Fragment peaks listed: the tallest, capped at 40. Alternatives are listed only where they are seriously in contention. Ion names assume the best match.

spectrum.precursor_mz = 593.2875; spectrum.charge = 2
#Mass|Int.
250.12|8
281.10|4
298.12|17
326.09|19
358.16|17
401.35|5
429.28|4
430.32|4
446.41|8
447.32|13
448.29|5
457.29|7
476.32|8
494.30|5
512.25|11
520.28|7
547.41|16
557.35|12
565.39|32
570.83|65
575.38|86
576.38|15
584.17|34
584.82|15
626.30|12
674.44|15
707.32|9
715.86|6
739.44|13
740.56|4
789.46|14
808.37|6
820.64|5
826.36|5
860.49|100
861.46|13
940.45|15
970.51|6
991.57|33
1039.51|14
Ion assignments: 860.49 = y8, 584.17 = precursor-H2O^2, 991.57 = y9, 326.09 = b2, 298.12 = a2, 674.44 = y6, 940.45 = b8, 1039.51 = b9, 789.46 = y7, 739.44 = b6, 861.46 = y8 13C, 447.32 = y4, 626.30 = b5, 512.25 = b4, 520.28 = b9^2, 808.37 = b7-H2O, 494.30 = b4-H2O, 826.36 = b7, 448.29 = y4 13C, 429.28 = y4-H2O, 740.56 = b6 13C
Match: (+57.02)-HMADNISNVK (low); alternatively H(+57.02)MADNISNVK (very low)
The peaks do not settle the modification site.
Protein match: 3-hexulose-6-phosphate synthase (SAV0570, Q99W39)
Organism: Staphylococcus aureus

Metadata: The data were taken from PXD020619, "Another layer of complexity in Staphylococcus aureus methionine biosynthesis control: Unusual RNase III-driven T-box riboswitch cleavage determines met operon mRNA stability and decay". Sample from Staphylococcus aureus subsp. aureus str. Newman. The digesting enzyme was trypsin. The experiment used CID for fragmentation. MS2 resolution: low (0.5 m/z tolerance).